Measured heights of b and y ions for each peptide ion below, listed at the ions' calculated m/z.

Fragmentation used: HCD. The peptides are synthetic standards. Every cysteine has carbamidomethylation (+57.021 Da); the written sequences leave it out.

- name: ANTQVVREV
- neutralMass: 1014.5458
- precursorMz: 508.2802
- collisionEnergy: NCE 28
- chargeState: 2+
m/z: 118.0863 Int.: 2 "y1";
m/z: 186.0873 Int.: 37 "b2";
m/z: 247.1288 Int.: 1 "y2";
m/z: 287.1350 Int.: 17 "b3";
m/z: 365.2163 Int.: 3 "y6++";
m/z: 385.2194 Int.: 4 "b7++";
m/z: 403.2299 Int.: 39 "y3";
m/z: 415.1936 Int.: 4 "b4";
m/z: 415.7402 Int.: 12 "y7++";
m/z: 449.7407 Int.: 2 "b8++";
m/z: 472.7616 Int.: 1 "y8++";
m/z: 502.2984 Int.: 74 "y4";
m/z: 514.2620 Int.: 7 "b5";
m/z: 601.3668 Int.: 100 "y5";
m/z: 613.3304 Int.: 1 "b6";
m/z: 729.4254 Int.: 55 "y6";
m/z: 769.4315 Int.: 6 "b7";
m/z: 830.4730 Int.: 60 "y7";
m/z: 898.4741 Int.: 4 "b8";
m/z: 944.5160 Int.: 2 "y8"
END

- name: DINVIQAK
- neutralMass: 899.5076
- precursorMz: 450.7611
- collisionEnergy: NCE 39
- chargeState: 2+
m/z: 147.1128 Int.: 50 "y1";
m/z: 218.1499 Int.: 76 "y2";
m/z: 229.1183 Int.: 57 "b2";
m/z: 343.1612 Int.: 33 "b3";
m/z: 346.2085 Int.: 73 "y3";
m/z: 459.2926 Int.: 100 "y4";
m/z: 558.3610 Int.: 29 "y5";
m/z: 672.4039 Int.: 53 "y6";
m/z: 683.3723 Int.: 3 "b6"
END

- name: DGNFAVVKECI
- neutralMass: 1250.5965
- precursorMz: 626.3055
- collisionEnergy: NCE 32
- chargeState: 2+
m/z: 132.1019 Int.: 10 "y1";
m/z: 173.0557 Int.: 24 "b2";
m/z: 287.0986 Int.: 100 "b3";
m/z: 292.1326 Int.: 30 "y2";
m/z: 421.1751 Int.: 12 "y3";
m/z: 434.1670 Int.: 24 "b4";
m/z: 483.2599 Int.: 1 "y8++";
m/z: 505.2041 Int.: 19 "b5";
m/z: 549.2701 Int.: 75 "y4";
m/z: 560.7582 Int.: 1 "b10++";
m/z: 604.2725 Int.: 8 "b6";
m/z: 648.3385 Int.: 62 "y5";
m/z: 703.3409 Int.: 2 "b7";
m/z: 747.4069 Int.: 42 "y6";
m/z: 818.4440 Int.: 35 "y7";
m/z: 960.4785 Int.: 4 "b9";
m/z: 965.5125 Int.: 8 "y8";
m/z: 1120.5092 Int.: 2 "b10"
END

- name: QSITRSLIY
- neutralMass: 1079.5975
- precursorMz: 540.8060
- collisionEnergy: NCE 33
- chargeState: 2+
m/z: 182.0812 Int.: 100 "y1";
m/z: 216.0979 Int.: 9 "b2";
m/z: 295.1652 Int.: 28 "y2";
m/z: 329.1819 Int.: 3 "b3";
m/z: 337.1850 Int.: 4 "b6++";
m/z: 376.7187 Int.: 3 "y6++";
m/z: 393.7271 Int.: 7 "b7++";
m/z: 450.2691 Int.: 11 "b8++";
m/z: 651.3824 Int.: 10 "y5";
m/z: 673.3628 Int.: 9 "b6";
m/z: 752.4301 Int.: 44 "y6";
m/z: 786.4468 Int.: 49 "b7";
m/z: 865.5142 Int.: 51 "y7";
m/z: 899.5309 Int.: 22 "b8";
m/z: 952.5462 Int.: 32 "y8"
END

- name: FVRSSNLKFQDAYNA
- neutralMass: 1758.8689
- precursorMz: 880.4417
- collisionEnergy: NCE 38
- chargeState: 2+
m/z: 204.0979 Int.: 15 "y2";
m/z: 247.1441 Int.: 18 "b2";
m/z: 403.2452 Int.: 11 "b3";
m/z: 540.3035 Int.: 33 "b9++";
m/z: 661.8462 Int.: 17 "b11++";
m/z: 691.3522 Int.: 48 "b6";
m/z: 804.4363 Int.: 100 "b7";
m/z: 932.5312 Int.: 80 "b8";
m/z: 1079.5996 Int.: 20 "b9";
m/z: 1322.6852 Int.: 23 "b11"
END

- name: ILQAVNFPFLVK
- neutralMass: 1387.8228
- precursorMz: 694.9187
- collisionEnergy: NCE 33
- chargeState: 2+
m/z: 147.1128 Int.: 24 "y1";
m/z: 227.1754 Int.: 46 "b2";
m/z: 246.1812 Int.: 22 "y2";
m/z: 355.2340 Int.: 49 "b3";
m/z: 359.2653 Int.: 14 "y3";
m/z: 426.2711 Int.: 26 "b4";
m/z: 432.7525 Int.: 2 "y7++";
m/z: 506.3337 Int.: 4 "y4";
m/z: 525.3395 Int.: 3 "b5";
m/z: 581.8346 Int.: 4 "y10++";
m/z: 603.3865 Int.: 100 "y5";
m/z: 750.4549 Int.: 36 "y6";
m/z: 864.4978 Int.: 81 "y7";
m/z: 963.5662 Int.: 62 "y8";
m/z: 1030.5720 Int.: 2 "b9";
m/z: 1034.6033 Int.: 93 "y9";
m/z: 1162.6619 Int.: 39 "y10";
m/z: 1275.7460 Int.: 4 "y11"
END

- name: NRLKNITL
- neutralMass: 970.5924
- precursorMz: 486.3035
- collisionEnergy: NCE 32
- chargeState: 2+
m/z: 132.1019 Int.: 17 "y1";
m/z: 233.1496 Int.: 100 "y2";
m/z: 256.6688 Int.: 1 "b4++";
m/z: 271.1513 Int.: 20 "b2";
m/z: 313.6903 Int.: 28 "b5++";
m/z: 346.2336 Int.: 2 "y3";
m/z: 370.2323 Int.: 37 "b6++";
m/z: 384.2354 Int.: 26 "b3";
m/z: 420.7561 Int.: 38 "b7++";
m/z: 429.2820 Int.: 1 "y7++";
m/z: 460.2766 Int.: 2 "y4";
m/z: 512.3303 Int.: 60 "b4";
m/z: 588.3715 Int.: 2 "y5";
m/z: 626.3733 Int.: 78 "b5";
m/z: 701.4556 Int.: 1 "y6";
m/z: 739.4573 Int.: 65 "b6";
m/z: 840.5050 Int.: 8 "b7"
END

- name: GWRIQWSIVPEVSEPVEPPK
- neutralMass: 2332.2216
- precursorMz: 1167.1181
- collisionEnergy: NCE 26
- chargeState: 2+
m/z: 244.1656 Int.: 3 "y2";
m/z: 341.2183 Int.: 100 "y3";
m/z: 400.2092 Int.: 4 "b3";
m/z: 470.2609 Int.: 4 "y4";
m/z: 666.3821 Int.: 20 "y6";
m/z: 882.4567 Int.: 4 "y8";
m/z: 997.0125 Int.: 4 "b17++";
m/z: 1027.5472 Int.: 5 "b8";
m/z: 1126.6156 Int.: 46 "b9";
m/z: 1207.6205 Int.: 29 "y11";
m/z: 1667.8540 Int.: 14 "b14";
m/z: 1993.0178 Int.: 5 "b17"
END

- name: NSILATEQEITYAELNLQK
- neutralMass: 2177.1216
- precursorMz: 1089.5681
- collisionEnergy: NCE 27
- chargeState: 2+
m/z: 202.0822 Int.: 21 "b2";
m/z: 275.1714 Int.: 11 "y2";
m/z: 315.1663 Int.: 90 "b3";
m/z: 388.2554 Int.: 18 "y3";
m/z: 428.2504 Int.: 45 "b4";
m/z: 499.2875 Int.: 24 "b5";
m/z: 502.2984 Int.: 28 "y4";
m/z: 600.3351 Int.: 6 "b6";
m/z: 615.3824 Int.: 25 "y5";
m/z: 729.3777 Int.: 4 "b7";
m/z: 744.4250 Int.: 36 "y6";
m/z: 815.4622 Int.: 51 "y7";
m/z: 840.4280 Int.: 5 "y14++";
m/z: 857.4363 Int.: 4 "b8";
m/z: 978.5255 Int.: 45 "y8";
m/z: 986.4789 Int.: 24 "b9";
m/z: 1079.5731 Int.: 100 "y9";
m/z: 1099.5630 Int.: 6 "b10";
m/z: 1192.6572 Int.: 54 "y10";
m/z: 1321.6998 Int.: 41 "y11";
m/z: 1449.7584 Int.: 53 "y12";
m/z: 1578.8010 Int.: 45 "y13";
m/z: 1679.8486 Int.: 74 "y14";
m/z: 1750.8857 Int.: 56 "y15";
m/z: 1863.9698 Int.: 20 "y16"
END

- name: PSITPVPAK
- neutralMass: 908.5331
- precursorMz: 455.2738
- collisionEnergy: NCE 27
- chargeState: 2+
m/z: 147.1128 Int.: 15 "y1";
m/z: 185.0921 Int.: 55 "b2";
m/z: 218.1499 Int.: 7 "y2";
m/z: 256.1656 Int.: 1 "y5++";
m/z: 298.1761 Int.: 21 "b3";
m/z: 306.6894 Int.: 1 "y6++";
m/z: 315.2027 Int.: 100 "y3";
m/z: 399.2238 Int.: 24 "b4";
m/z: 414.2711 Int.: 3 "y4";
m/z: 496.2766 Int.: 6 "b5";
m/z: 511.3239 Int.: 59 "y5";
m/z: 595.3450 Int.: 17 "b6";
m/z: 612.3715 Int.: 60 "y6";
m/z: 692.3978 Int.: 1 "b7";
m/z: 725.4556 Int.: 53 "y7";
m/z: 763.4349 Int.: 4 "b8";
m/z: 812.4876 Int.: 93 "y8"
END